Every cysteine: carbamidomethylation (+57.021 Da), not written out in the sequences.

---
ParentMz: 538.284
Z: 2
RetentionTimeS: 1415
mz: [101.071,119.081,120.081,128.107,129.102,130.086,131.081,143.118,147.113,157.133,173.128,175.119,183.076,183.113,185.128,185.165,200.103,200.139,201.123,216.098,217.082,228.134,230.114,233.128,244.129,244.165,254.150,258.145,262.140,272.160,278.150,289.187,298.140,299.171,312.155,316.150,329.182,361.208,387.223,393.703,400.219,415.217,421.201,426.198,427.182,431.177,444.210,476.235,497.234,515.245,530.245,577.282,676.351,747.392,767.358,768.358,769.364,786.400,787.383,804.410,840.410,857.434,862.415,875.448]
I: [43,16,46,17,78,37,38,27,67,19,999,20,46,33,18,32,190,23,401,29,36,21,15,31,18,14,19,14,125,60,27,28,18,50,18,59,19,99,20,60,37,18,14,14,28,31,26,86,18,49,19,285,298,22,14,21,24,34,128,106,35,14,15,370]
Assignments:
y1: 147.113
y2: 262.140
y3: 361.208
y4: 476.235
y5: 577.282
y6: 676.351
y7: 804.410
y8: 875.448
b2: 201.123
b3: 272.160
b4: 400.219
y1-H2O: 129.102
y1-NH3: 130.086
y2-H2O: 244.129
y7-H2O: 786.400
y7-NH3: 787.383
y7-H2O^2: 393.703
y8-H2O: 857.434
b2-H2O: 183.113
b3-H2O: 254.150
a2: 173.128
a3: 244.165
LA-CO internal: 157.133
LA internal: 185.128
AQ internal: 200.103
QV-CO internal: 200.139
TD internal: 217.082
QV internal: 228.134
VTD-H2O internal: 298.140
AQV internal: 299.171
VTD internal: 316.150
QVT internal: 329.182
VTDV internal: 415.217
TDVD internal: 431.177
QVTD internal: 444.210
Imm-Q: 101.071
Leading candidate: SLAQVTDVDK - firm, 99%
Modifications: none
Calculated mass: 1074.5557 Da
Explained intensity: 85%
Source protein: Cytosolic 10-formyltetrahydrofolate dehydrogenase (ALDH1L1, O75891)
Position in protein: 454-463
Organism: Homo sapiens
Residues whose order the peaks leave open: S1-L2

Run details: Organism of origin: Homo sapiens. Experimental condition: clinical group: histologically normal; time: adult; material: liver; extract: SDS-PAGE gel protein fractionation; method: gel fractionation, LTQ Orbitrap Velos; fraction: 16. The experiment used HCD for fragmentation.